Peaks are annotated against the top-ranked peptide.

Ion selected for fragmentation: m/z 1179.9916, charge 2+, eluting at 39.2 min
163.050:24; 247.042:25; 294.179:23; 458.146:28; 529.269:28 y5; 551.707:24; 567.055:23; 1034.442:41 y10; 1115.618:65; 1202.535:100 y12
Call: VDGGGGGGGGGGGGEEPAGGFEDAEGPR
Assignment confidence: 60%
Runners-up: something unlisted - 40%
Measured neutral mass: 2357.969 Da

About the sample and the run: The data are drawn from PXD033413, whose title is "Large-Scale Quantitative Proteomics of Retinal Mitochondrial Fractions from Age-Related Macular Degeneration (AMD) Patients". The sample was obtained from Homo sapiens. Sample details: material: retinal pigment epithelium, organelle-enriched fraction; clinical group: early AMD (Minnesota Grading System stage 2). Proteins were cut into peptides with trypsin. The mass spectrometer used for acquisition was Orbitrap Fusion Lumos.